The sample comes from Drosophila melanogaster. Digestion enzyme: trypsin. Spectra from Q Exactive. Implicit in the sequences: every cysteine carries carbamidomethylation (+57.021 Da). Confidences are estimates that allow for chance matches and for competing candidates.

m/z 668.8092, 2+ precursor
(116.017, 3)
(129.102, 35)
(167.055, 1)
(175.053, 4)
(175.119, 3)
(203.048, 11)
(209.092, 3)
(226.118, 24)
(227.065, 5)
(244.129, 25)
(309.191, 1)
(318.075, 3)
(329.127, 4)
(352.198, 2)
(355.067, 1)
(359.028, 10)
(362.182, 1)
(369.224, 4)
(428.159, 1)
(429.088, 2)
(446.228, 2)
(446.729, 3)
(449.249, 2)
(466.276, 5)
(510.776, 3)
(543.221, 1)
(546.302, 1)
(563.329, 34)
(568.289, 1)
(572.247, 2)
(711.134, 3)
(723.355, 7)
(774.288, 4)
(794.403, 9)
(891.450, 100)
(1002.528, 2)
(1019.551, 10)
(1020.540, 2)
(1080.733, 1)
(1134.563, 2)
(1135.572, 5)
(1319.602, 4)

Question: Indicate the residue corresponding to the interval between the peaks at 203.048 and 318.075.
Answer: The gap amounts to 115.027; the matching residue is aspartate (D) at residue mass 115.027.

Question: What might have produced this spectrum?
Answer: (+42.01)-CDKPACPPPPR [very strong]

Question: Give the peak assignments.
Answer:
y8 891.450
y5 563.329
internal DK 244.129
b1 203.048
y9 1019.551
y7 794.403
y6 723.355
y4 466.276
b6 774.288
y3 369.224
a1 175.053
internal PAC 329.127
b2 318.075
y1 175.119
y4-NH3 449.249
y10 1134.563
y8++ 446.228
y3-NH3 352.198
y6++ 362.182
y5-NH3 546.302
b4 543.221
b3-H2O 428.159

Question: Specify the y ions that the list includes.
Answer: y1, y3, y4, y5, y6, y7, y8, y9 and y10.

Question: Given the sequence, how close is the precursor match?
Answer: Calculated m/z: 668.8105; error: -1.9 ppm.

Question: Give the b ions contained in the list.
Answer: b1, b2, b4 and b6.